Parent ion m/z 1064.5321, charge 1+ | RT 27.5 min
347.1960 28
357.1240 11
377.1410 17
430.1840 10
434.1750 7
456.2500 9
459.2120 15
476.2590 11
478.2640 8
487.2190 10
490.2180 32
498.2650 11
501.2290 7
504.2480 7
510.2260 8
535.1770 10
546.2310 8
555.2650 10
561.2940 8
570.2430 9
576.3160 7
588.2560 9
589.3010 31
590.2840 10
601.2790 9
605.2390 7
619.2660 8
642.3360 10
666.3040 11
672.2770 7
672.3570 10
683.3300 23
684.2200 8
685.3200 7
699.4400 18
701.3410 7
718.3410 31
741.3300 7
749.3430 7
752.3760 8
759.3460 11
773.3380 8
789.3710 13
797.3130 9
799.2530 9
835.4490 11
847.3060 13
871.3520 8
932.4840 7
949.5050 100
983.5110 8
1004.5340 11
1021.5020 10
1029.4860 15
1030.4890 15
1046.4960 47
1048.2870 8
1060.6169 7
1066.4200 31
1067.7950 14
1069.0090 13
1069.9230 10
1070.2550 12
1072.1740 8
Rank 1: DNFLVEATR (near certain, 99%)
Modified residues: none | Molecular formula: C46H73N13O16 | Calculated mass: 1063.5298 Da | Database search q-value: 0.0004 | Protein match: Galactocerebrosidase (GALC, P54803) | Taxon: Homo sapiens | Measured neutral mass: 1063.525 Da | Order not fixed by the main ion series: T8-R9
Marked peaks:
347.1960 28 y3
357.1240 11 ?
377.1410 17 b3
430.1840 10 ?
434.1750 7 ?
456.2500 9 ?
459.2120 15 y4-NH3
476.2590 11 y4
478.2640 8 ?
487.2190 10 ?
490.2180 32 b4
498.2650 11 ?
501.2290 7 ?
504.2480 7 ?
510.2260 8 ?
535.1770 10 ?
546.2310 8 ?
555.2650 10 ?
561.2940 8 a5
570.2430 9 ?
576.3160 7 ?
588.2560 9 ?
589.3010 31 b5
590.2840 10 ?
601.2790 9 ?
605.2390 7 ?
619.2660 8 ?
642.3360 10 ?
666.3040 11 ?
672.2770 7 ?
672.3570 10 ?
683.3300 23 ?
684.2200 8 ?
685.3200 7 ?
699.4400 18 ?
701.3410 7 b6-NH3
718.3410 31 b6
741.3300 7 ?
749.3430 7 ?
752.3760 8 ?
759.3460 11 ?
773.3380 8 ?
789.3710 13 b7
797.3130 9 ?
799.2530 9 ?
835.4490 11 y7
847.3060 13 ?
871.3520 8 ?
932.4840 7 y8-NH3
949.5050 100 y8
983.5110 8 ?
1004.5340 11 ?
1021.5020 10 ?
1029.4860 15 ?
1030.4890 15 ?
1046.4960 47 p-H2O
1048.2870 8 ?
1060.6169 7 ?
1066.4200 31 ?
1067.7950 14 ?
1069.0090 13 ?
1069.9230 10 ?
1070.2550 12 ?
1072.1740 8 ?

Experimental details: This one is from Homo sapiens. Experimental condition: material: pleural effusion cells; clinical group: epithelioid malignant pleural mesothelioma; extract: HLA class I peptides (W6/32 immunoprecipitation). These peptides were analyzed without prior protease digestion. Which instrument? Bruker Daltonics timsTOF series.